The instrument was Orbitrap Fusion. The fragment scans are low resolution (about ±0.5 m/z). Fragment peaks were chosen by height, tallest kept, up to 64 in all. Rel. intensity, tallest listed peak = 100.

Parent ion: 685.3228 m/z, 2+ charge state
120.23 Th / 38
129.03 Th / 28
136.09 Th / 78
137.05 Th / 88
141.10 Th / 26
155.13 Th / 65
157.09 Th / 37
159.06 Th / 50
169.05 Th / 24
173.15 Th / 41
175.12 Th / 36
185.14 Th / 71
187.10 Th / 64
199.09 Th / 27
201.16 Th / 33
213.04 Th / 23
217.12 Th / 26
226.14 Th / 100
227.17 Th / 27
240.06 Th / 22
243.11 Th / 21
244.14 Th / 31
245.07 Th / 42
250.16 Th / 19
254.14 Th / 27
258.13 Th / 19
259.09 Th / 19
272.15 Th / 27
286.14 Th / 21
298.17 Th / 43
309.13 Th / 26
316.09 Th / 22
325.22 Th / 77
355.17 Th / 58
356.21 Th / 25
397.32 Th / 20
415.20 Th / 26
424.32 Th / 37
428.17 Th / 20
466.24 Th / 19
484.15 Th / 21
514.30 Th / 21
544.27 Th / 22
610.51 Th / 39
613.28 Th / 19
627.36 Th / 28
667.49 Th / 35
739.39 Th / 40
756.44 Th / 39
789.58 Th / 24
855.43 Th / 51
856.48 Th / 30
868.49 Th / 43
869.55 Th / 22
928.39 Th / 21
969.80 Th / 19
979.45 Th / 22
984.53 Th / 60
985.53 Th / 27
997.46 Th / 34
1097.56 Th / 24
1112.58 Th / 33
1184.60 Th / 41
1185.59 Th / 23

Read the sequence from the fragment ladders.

A neutral mass of 1368.631 Da follows from the precursor at m/z 685.3228 with charge 2+.

The y-ion series, read from the C-terminus, with a start of 19.018 (water plus a proton):
y ion 155.13: +136.11 = an unresolved gap
y ion 226.14: +71.01 = A
y ion 325.22: +99.08 = V
y ion 424.32: +99.10 = V
y ion 610.51: +186.19 = W
y ion 739.39: +128.88 = E
y ion 868.49: +129.10 = E
y ion 997.46: +128.97 = E
y ion 1112.58: +115.12 = D
MH+ exceeds the last y ion by 257.06, corresponding to a gap that could be A + W, or C(+57.02) + P, or E + K/Q, or R + T

b ladder as read from the N-terminus, with a proton (1.007) as the base:
b ion 187.10: +186.09 = a gap that could be W, or A + D, or E + G, or S + V
b ion 258.13: +71.03 = A

The steps fix [gap 186.09]ADEEEWVVA[gap 136.11], where a mass stands for residues that they leave open.

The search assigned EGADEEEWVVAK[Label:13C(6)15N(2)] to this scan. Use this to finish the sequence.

Gap 186.09 -> EG (186.064)
Gap 136.11 -> K[Label:13C(6)15N(2)] (136.109)
Whole peptide: calculated 1368.629 Da, measured 1368.631.

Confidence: near certain
Peak labels: {"y1": 155.13, "y2": 226.14, "y3": 325.22, "y4": 424.32, "y5": 610.51, "y6": 739.39, "y7": 868.49, "y8": 997.46, "y9": 1112.58, "b2": 187.10, "b3": 258.13, "y1-H2O": 137.05, "y8-H2O": 979.45, "b2-H2O": 169.05, "b3-H2O": 240.06, "b4-H2O": 355.17, "b5-H2O": 484.15, "b6-H2O": 613.28, "b8-H2O": 928.39, "y7 M+1": 869.55}